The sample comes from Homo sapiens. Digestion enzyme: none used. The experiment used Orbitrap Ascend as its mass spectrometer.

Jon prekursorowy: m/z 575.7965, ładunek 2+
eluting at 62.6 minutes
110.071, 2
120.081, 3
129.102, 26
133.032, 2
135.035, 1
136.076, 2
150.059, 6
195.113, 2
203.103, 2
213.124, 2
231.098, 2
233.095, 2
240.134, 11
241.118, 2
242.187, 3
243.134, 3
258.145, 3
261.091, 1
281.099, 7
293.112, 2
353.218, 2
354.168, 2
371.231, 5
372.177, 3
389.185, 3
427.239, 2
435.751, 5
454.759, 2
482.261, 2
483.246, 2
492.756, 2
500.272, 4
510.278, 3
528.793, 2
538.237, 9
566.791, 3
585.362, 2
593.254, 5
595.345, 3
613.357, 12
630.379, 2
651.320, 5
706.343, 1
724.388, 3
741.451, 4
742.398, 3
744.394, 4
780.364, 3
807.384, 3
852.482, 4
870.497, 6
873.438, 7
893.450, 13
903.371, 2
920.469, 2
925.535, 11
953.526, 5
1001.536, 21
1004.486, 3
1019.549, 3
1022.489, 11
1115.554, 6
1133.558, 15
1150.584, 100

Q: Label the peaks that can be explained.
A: 150.059 (y1), 240.134 (b2-H2O), 241.118 (b2-NH3), 258.145 (b2), 281.099 (y2), 353.218 (b3-H2O), 354.168 (int(ELE-H2O)), 371.231 (b3), 372.177 (int(ELE)), 389.185 (int(KEM)), 427.239 (b7-NH3^2), 435.751 (b7^2), 482.261 (b4-H2O), 483.246 (b4-NH3), 492.756 (b8-NH3^2), 500.272 (b4), 538.237 (y4), 566.791 (p-H2O^2), 585.362 (a5), 595.345 (b5-H2O), 613.357 (b5), 651.320 (y5), 741.451 (b6), 780.364 (y6), 852.482 (b7-H2O), 870.497 (b7), 893.450 (y7), 1001.536 (b8), 1004.486 (y8-H2O), 1022.489 (y8), 1150.584 (p)

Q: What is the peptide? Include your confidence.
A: KELEIKEMM
Est. probability: 99%

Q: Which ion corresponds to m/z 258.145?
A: The m/z 258.145 peak is b2, meaning the first 2 residues (KE), charge 1+.